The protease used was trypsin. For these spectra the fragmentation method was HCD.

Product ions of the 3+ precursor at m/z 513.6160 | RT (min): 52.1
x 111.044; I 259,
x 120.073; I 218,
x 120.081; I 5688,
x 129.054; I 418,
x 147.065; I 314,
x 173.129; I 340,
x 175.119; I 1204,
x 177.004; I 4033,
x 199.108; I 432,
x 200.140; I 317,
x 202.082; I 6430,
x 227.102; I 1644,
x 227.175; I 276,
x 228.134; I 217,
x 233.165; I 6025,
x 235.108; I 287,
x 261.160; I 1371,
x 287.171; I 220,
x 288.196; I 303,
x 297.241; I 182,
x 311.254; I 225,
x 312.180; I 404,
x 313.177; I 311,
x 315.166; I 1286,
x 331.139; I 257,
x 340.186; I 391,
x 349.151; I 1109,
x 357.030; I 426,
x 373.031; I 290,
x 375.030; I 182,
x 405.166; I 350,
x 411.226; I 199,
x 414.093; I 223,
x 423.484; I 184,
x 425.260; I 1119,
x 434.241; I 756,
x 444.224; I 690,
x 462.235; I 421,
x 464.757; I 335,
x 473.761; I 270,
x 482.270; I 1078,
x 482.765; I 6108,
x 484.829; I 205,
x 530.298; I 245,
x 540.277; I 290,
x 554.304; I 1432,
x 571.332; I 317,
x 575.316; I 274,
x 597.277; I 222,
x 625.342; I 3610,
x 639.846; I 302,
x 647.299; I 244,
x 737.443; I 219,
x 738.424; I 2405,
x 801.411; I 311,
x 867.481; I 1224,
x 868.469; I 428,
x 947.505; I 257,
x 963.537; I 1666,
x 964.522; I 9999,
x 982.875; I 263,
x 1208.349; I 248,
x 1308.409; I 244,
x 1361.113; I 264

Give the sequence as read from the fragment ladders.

Precursor m/z 513.6160, charge 3+, neutral mass 1537.826 Da.

From a start of water plus a proton (19.018), the y ions read from the C-terminal end:
y1 175.119: +156.101 = R
y2 312.180: +137.061 = H
y3 425.260: +113.080 = L/I
y4 554.304: +129.044 = a gap consistent with E
y5 625.342: +71.038 = A
y6 738.424: +113.082 = L/I
y7 867.481: +129.057 = E
y8 964.522: +97.041 = P
Step from the final y ion to the whole peptide (MH+): 574.31 = a stretch of undetermined residues

Stepping through the b ions from the N-terminus, beginning from a proton (1.007):
b2 261.160: +260.153 = a gap that fits F + L/I (order open)
b4 462.235: +201.075 = a gap that fits N + S (order open)
b5 575.316: +113.081 = L/I
b7 801.411: +226.095 = a gap that fits E + P (order open)

Result: [260.153 Da][201.075 Da]LPELA[129.044 Da]LHR, incomplete where a mass is shown. L = Leu or Ile.

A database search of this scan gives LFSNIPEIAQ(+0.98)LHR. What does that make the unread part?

LF weighs 260.152, for the gap of 260.153.
SN weighs 201.075, for the gap of 201.075.
Q(+0.98) weighs 129.043, for the gap of 129.044.
Peptide mass: 1537.825 Da (calculated).

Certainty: 99%
Explained peaks: y8 = 964.522, SN internal = 202.082, y8 2+ = 482.765, a2 = 233.165, imm F = 120.081, y5 = 625.342, y6 = 738.424, PE internal = 227.102, y4 = 554.304, b2 = 261.160, SNI internal = 315.166, y7 = 867.481, y1 = 175.119, y3 = 425.260, FSN internal = 349.151, y7 2+ = 434.241, b4-H2O = 444.224, PE-CO internal = 199.108, b4 = 462.235, y2 = 312.180, IPE internal = 340.186, NI-CO internal = 200.140, y5 2+ = 313.177, b7 = 801.411, y11 2+ = 639.846, FS internal = 235.108, b5 = 575.316, y8-H2O 2+ = 473.761, y8-NH3 = 947.505, FSN-H2O internal = 331.139, y9-H2O 2+ = 530.298, NI internal = 228.134, PEIA internal = 411.226